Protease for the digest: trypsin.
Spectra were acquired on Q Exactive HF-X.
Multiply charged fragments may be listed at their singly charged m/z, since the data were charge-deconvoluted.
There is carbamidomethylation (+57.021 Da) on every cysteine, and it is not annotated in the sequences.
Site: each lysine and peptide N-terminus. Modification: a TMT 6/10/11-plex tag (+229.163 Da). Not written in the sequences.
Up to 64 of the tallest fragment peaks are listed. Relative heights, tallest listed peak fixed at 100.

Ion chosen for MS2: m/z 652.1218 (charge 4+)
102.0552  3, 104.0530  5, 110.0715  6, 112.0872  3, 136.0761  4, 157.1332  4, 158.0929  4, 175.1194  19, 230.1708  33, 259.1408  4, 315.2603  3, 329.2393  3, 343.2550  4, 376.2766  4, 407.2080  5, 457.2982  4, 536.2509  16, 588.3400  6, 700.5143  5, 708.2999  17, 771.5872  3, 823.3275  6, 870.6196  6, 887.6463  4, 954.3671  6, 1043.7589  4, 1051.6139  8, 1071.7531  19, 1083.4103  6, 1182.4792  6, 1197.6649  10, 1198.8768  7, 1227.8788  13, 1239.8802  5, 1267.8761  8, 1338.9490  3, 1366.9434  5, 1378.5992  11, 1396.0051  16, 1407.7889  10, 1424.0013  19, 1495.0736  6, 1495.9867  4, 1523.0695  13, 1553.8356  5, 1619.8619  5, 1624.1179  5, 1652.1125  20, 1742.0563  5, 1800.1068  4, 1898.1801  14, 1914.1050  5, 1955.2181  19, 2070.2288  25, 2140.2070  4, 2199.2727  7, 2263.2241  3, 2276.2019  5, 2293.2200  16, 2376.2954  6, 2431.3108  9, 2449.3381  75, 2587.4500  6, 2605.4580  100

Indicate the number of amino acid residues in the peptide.
The peptide is 17 residues long.

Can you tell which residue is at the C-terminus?
Arginine (R)

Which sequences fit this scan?
IKVAKPVVEMDGDEMTR 99%

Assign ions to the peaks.
mz,ion
175.1194,y1
407.2080,y3
536.2509,y4
708.2999,y6
823.3275,y7
954.3671,y8
1083.4103,y9
1182.4792,y10
1378.5992,y12
2263.2241,y16
343.2550,b1
700.5143,b2
870.6196,b4
1227.8788,b5
1424.0013,b7
1523.0695,b8
1652.1125,b9
1898.1801,b11
1955.2181,b12
2070.2288,b13
2199.2727,b14
158.0929,y1-NH3
259.1408,y2-NH3
315.2603,a1
771.5872,a3
1396.0051,a7
1495.0736,a8
1624.1179,a9
2605.4580,p
102.0552,immonium E
104.0530,immonium M
112.0872,immonium R-NH3
230.1708,cleaved tag

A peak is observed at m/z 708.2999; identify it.
The identity of the m/z 708.2999 peak is y6: the last 6 residues (GDEMTR), charge 1+.

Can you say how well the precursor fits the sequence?
The error is -0.3 ppm, given a calculated m/z of 652.1220.

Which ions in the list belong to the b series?
b1, b2, b4, b5, b7, b8, b9, b11, b12, b13 and b14.